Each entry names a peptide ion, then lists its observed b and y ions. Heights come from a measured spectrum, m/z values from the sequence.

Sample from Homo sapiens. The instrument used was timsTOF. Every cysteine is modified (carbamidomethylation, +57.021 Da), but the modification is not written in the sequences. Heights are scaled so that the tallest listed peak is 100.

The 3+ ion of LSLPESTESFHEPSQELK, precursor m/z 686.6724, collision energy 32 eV
604.330 59 y5+
701.383 24 y6+
716.341 34 y12++
759.857 27 y13++
824.378 100 y14++
830.425 28 y7+
872.905 45 y15++
929.447 47 y16++
972.963 44 y17++

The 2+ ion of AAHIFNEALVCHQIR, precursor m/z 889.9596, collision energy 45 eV
280.140 69 b3+
393.224 100 b4+
416.262 32 y3+
540.293 42 b5+
553.320 35 y4+
713.351 49 y5+
783.378 31 b7+
854.416 15 b8+
925.504 15 y7+
967.500 40 b9+
996.541 37 y8+
1066.568 36 b10+
1125.583 58 y9+
1239.626 37 y10+
1386.695 9 y11+
1499.779 35 y12+

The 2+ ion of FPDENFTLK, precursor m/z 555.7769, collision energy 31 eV
245.128 35 b2+
260.197 21 y2+
360.155 18 b3+
361.245 37 y3+
489.198 17 b4+
508.313 25 y4+
603.241 41 b5+
622.356 53 y5+
750.309 31 b6+
751.398 49 y6+
851.357 23 b7+
866.425 100 y7+
963.478 52 y8+
964.441 11 b8+

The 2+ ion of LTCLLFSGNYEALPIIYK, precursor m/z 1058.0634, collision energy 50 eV
375.170 46 b3+
488.254 70 b4+
601.338 81 b5+
633.397 100 y5+
746.481 66 y6+
946.561 28 y8+

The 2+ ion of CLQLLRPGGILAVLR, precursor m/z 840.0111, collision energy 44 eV
402.181 60 b3+
571.393 68 y5+
784.450 57 b6+
798.520 73 y8+
895.572 100 y9+
995.545 28 b9+

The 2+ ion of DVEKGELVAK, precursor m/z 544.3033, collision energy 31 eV
215.103 49 b2+
317.218 57 y3+
344.145 64 b3+
430.302 24 y4+
472.240 11 b4+
529.262 33 b5+
616.366 100 y6+
658.304 37 b6+
744.461 49 y7+
771.388 54 b7+
870.457 52 b8+
873.504 56 y8+
941.494 28 b9+

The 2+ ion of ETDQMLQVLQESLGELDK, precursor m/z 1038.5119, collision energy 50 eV
375.224 100 y3+
474.183 81 b4+
561.288 38 y5+
605.224 48 b5+
718.308 68 b6+
761.404 65 y7+
846.366 23 b7+
890.447 84 y8+
945.435 46 b8+
1018.505 63 y9+
1058.519 69 b9+
1131.589 69 y10+
1186.577 23 b10+
1358.716 22 y12+
1471.800 45 y13+

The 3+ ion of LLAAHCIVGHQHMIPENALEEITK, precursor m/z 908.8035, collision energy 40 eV
248.160 61 y2+
490.287 53 y4+
572.298 42 y10++
600.819 61 b11++
669.348 31 b12++
734.869 100 b13++
762.890 50 y13++
791.411 48 b14++
878.492 56 b8+
973.494 47 y17++
1053.540 43 b19++
1110.051 60 y19++
1143.589 8 y10+
1256.673 23 y11+

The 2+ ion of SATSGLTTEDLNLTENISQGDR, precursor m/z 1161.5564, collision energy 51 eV
347.156 83 b4+
347.167 71 y3+
517.262 49 b6+
562.258 100 y5+
675.342 96 y6+
789.385 92 y7+
848.400 42 b9+
918.428 42 y8+
963.427 70 b10+
1019.475 81 y9+
1076.511 58 b11+
1132.559 85 y10+
1190.554 69 b12+
1246.602 22 y11+
1303.638 65 b13+
1474.713 61 y13+
1647.771 58 b16+

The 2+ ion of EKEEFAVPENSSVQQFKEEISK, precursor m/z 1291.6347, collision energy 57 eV
234.145 100 y2+
476.271 46 y4+
605.314 15 y5+
733.409 68 y6+
734.336 73 b6+
833.404 24 b7+
1059.499 34 b9+
1322.695 39 y11+

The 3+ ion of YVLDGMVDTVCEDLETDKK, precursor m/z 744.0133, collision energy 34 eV
263.139 63 b2+
390.235 32 y3+
491.250 23 b4+
491.282 42 y4+
618.792 34 y10++
669.316 25 y11++
726.830 32 y12++
733.409 27 y6+
776.364 100 y13++
848.436 5 y7+
870.395 36 y15++
927.908 56 y16++
977.479 28 y8+
984.450 50 y17++
1033.985 33 y18++
1137.509 24 y9+
1236.578 26 y10+

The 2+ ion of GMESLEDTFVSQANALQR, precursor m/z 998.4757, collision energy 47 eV
303.178 42 y2+
318.112 57 b3+
405.144 48 b4+
416.262 7 y3+
487.299 19 y4+
518.228 33 b5+
601.342 100 y5+
647.271 43 b6+
672.379 77 y6+
762.297 34 b7+
800.437 45 y7+
863.345 17 b8+
887.469 19 y8+
986.538 34 y9+
1010.414 38 b9+
1133.606 19 y10+
1234.654 43 y11+
1349.681 15 y12+

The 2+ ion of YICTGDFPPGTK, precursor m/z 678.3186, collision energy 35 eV
277.155 67 b2+
402.235 33 y4+
499.287 57 y5+
646.356 35 y6+
710.281 73 b6+
761.383 100 y7+
818.404 35 y8+
857.350 6 b7+
1079.483 30 y10+